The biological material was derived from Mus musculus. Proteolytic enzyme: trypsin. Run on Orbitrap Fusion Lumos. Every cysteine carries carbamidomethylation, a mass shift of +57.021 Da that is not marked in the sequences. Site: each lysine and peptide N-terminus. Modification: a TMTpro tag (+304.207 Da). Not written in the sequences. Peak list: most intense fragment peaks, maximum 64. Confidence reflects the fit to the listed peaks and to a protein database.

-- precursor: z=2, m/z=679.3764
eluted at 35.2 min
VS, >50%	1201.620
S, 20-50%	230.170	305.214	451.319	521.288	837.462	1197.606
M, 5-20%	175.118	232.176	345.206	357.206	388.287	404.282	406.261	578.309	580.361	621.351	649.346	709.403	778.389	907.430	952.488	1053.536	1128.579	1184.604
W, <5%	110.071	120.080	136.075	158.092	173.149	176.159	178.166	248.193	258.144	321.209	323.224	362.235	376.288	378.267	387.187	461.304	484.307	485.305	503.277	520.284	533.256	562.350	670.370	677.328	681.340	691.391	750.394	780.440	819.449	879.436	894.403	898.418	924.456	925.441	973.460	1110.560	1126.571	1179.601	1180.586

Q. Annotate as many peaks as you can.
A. y1 +K = 451.32 | y2 +E = 580.36 | y3 +E = 709.40 | y4 +A = 780.44 | y5 +G = 837.46 | y6 +D = 952.49 | b1 +T = 406.26 | b2 +D = 521.29 | b3 +G = 578.31 | b4 +A = 649.35 | b5 +E = 778.39 | b6 +E = 907.43 | y2-H2O = 562.35 | y3-H2O = 691.39 | y5-H2O = 819.45 | b2-H2O = 503.28 | a1 = 378.27 | a4 = 621.35 | a5 = 750.39 | a6 = 879.44 | parent-H2O(2+) = 670.37 | tag ion = 305.21

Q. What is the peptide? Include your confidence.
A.
1) TDGAEEK, 0.99

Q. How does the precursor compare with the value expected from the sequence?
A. Error 0.0 ppm vs. calculated m/z 679.3764.

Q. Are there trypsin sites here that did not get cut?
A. No missed sites.

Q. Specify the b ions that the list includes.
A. b1, b2, b3, b4, b5 and b6.

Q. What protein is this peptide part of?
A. Wings apart-like protein homolog (Wapl, Q65Z40), residues 1097 to 1103.